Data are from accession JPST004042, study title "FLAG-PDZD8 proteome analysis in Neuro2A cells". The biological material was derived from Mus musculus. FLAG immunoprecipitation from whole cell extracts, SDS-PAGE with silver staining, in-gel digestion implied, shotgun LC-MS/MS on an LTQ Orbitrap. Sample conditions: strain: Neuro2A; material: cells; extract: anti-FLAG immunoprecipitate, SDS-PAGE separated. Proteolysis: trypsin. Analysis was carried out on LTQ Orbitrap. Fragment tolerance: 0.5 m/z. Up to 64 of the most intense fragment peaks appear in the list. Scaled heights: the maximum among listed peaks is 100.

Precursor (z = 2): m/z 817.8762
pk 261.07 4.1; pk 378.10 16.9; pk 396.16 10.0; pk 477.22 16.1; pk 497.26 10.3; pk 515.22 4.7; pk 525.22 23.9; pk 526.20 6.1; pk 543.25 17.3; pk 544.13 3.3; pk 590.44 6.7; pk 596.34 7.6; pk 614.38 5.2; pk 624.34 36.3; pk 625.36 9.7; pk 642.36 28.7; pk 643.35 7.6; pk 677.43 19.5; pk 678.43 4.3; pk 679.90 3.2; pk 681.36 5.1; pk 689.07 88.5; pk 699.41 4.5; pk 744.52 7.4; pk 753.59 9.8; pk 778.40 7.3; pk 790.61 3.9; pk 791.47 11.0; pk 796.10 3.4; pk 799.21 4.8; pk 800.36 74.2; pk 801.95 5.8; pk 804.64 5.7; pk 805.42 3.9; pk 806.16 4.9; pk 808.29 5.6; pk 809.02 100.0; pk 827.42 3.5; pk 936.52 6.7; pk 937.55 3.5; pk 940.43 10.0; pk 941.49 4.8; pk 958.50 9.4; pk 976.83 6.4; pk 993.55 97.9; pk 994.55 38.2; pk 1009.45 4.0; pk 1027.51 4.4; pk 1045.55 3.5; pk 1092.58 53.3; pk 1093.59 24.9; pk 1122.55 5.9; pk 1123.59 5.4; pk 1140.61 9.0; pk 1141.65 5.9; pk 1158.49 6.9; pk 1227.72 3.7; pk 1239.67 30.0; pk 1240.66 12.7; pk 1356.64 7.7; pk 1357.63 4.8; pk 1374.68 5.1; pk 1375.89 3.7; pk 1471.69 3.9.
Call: EEHFVGQMSLSENK
Estimated confidence: very high, 99%
Mods: none | Monoisotopic mass: 1633.7406 Da | Error: -1.7 ppm | Bond coverage: 11 of 13 | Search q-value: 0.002 | Source protein: PDZ domain-containing protein 8 (Pdzd8, B9EJ80) | Protein positions: 820-833 | Measured neutral mass: 1633.738 Da | Order not shown by the fragments: S11-E12, N13-K14
Matched peaks: 809.02 parent-18^2+, 993.55 y9, 689.07 y12^2+, 1092.58 y10, 994.55 y9 M+1, 624.34 b5-18, 1239.67 y11, 642.36 b5, 1093.59 y10 M+1, 525.22 b4-18, 677.43 y6, 543.25 b4, 378.10 b3-18, 477.22 y4, 1240.66 y11 M+1, 791.47 y7-17, 497.26 y9^2+, 396.16 b3, 940.43 b8-18, 753.59 y13^2+, 625.36 b5-18 M+1, 958.50 b8, 1140.61 b10-18, 1356.64 b12-18, 643.35 b5 M+1, 1158.49 b10, 590.44 y5, 936.52 y8, 614.38 a5, 681.36 b6-18, 1374.68 b12, 515.22 a4, 699.41 b6, 1027.51 b9-18, 678.43 y6 M+1, 261.07 y2, 1471.69 b13-17, 1227.72 b11-18, 937.55 y8 M+1, 827.42 b7, 1045.55 b9, 544.13 b4 M+1